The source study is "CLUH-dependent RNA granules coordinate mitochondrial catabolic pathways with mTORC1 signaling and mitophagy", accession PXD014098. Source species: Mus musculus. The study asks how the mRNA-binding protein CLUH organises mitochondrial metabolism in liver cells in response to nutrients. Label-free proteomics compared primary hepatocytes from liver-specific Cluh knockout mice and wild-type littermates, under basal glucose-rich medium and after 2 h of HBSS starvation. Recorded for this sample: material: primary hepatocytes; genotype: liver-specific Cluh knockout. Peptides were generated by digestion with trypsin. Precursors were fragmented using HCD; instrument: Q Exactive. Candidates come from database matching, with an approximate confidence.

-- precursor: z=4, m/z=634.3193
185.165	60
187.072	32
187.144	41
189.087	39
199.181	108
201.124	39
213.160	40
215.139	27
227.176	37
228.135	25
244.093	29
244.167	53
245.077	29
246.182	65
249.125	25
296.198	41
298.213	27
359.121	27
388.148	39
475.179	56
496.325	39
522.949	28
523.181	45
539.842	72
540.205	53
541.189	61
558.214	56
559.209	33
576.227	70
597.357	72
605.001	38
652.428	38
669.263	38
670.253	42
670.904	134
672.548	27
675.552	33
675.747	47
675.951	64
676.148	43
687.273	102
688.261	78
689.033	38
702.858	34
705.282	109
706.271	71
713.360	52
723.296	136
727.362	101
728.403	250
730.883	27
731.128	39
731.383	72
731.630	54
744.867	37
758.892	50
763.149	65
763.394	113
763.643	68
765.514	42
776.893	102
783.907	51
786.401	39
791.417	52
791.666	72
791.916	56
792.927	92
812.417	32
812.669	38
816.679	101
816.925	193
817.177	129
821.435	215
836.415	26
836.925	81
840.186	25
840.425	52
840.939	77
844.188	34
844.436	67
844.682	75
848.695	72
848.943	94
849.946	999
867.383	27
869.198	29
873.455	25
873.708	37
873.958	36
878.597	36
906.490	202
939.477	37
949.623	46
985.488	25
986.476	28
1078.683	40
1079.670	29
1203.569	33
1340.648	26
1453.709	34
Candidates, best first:
  STNGDTFLGGEDFDQ(deam)ALLRHIVK, 0.98
Error: +1.3 ppm | Share of listed intensity explained: 47% | Bond coverage: 15 of 22 | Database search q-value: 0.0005 | Source protein: Stress-70 protein, mitochondrial (Hspa9, P38647) | Protein's organism: Mus musculus | Order taken from the database: S1-T2, N3-D5, D12-F13, Q15-A16, H20-I21, V22-K23
Fragment matches: 185.165 is internal-IV-CO, 187.072 is internal-GE, 189.087 is b2, 199.181 is internal-LL-CO, 213.160 is internal-IV, 227.176 is internal-LL, 228.135 is internal-LGG, 244.093 is internal-GGE, 245.077 is internal-ED, 246.182 is y2, 249.125 is internal-TF, 298.213 is internal-ALL, 359.121 is internal-GGED, 388.148 is internal-TNGD, 475.179 is b5, 496.325 is y4, 539.842 is y9^2, 558.214 is b6-H2O, 576.227 is b6, 597.357 is y10^2, 652.428 is y5, 705.282 is b7-H2O, 706.271 is b7-NH3, 723.296 is b7, 728.403 is y12^2, 765.514 is y6, 792.927 is y13^2, 821.435 is y14^2, 840.939 is y15-H2O^2, 849.946 is y15^2, 878.597 is y7, 906.490 is y16^2, 1078.683 is y9